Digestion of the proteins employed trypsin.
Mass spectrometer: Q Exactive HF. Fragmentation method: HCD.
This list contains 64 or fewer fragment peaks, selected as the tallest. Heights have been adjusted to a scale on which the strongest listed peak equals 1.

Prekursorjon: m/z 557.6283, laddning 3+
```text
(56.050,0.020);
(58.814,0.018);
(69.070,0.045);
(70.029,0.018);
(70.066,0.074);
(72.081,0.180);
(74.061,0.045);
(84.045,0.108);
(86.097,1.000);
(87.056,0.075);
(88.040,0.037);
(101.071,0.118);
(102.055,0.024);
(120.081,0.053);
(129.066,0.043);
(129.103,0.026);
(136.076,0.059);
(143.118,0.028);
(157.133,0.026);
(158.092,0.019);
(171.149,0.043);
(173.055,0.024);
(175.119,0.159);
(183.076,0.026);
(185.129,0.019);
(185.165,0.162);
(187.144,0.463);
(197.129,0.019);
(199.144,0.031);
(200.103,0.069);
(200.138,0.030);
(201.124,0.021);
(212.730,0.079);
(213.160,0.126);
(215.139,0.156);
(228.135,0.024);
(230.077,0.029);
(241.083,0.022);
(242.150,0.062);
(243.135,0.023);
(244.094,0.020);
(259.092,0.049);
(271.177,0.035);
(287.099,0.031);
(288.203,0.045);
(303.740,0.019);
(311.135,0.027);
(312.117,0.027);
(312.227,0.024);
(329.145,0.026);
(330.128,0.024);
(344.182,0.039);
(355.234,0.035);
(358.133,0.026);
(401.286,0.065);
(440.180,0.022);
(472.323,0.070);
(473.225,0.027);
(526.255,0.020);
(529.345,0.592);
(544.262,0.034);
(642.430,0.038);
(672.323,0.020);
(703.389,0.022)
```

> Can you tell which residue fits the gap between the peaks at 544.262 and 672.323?
Here the gap is 128.061, a match for glutamine (Q) with its residue mass of 128.059.

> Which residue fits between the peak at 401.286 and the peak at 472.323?
Gap: 71.037 | Match: alanine (A) | Residue mass: 71.037

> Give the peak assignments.
175.119 is y1 +R | 288.203 is y2 +L | 401.286 is y3 +L | 472.323 is y4 +A | 529.345 is y5 +G | 642.430 is y6 +I | 215.139 is b2 +TL | 344.182 is b3 +E | 473.225 is b4 +E | 544.262 is b5 +A | 672.323 is b6 +Q | 158.092 is y1-NH3 | 271.177 is y2-NH3 | 197.129 is b2-H2O | 526.255 is b5-H2O | 74.061 is a1 | 187.144 is a2 | 129.066 is AG internal | 157.133 is AL-CO internal | 173.055 is GD internal | 185.129 is AL internal | 200.103 is AQ internal | 200.138 is NI-CO internal | 228.135 is NI internal | 230.077 is DN internal | 241.083 is EE-H2O internal | 242.150 is IGA internal | 243.135 is LE internal | 244.094 is AGD internal | 259.092 is EE internal | 287.099 is GDN internal | 311.135 is EAQ-H2O internal | 312.117 is EEA-H2O internal | 329.145 is EAQ internal | 330.128 is EEA internal | 355.234 is IGAL internal | 358.133 is AGDN internal | 84.045 is imm E-H2O | 86.097 is imm L/I | 87.056 is imm N | 88.040 is imm D | 101.071 is imm Q | 102.055 is imm E

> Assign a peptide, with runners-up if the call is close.
TLEEAQAGDNIGALLR [0.99]

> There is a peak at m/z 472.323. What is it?
It is y4 at m/z 472.323: the last 4 residues (ALLR), charge 1+.

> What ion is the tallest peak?
m/z 86.097 = imm L/I; the immonium ion of leucine or isoleucine.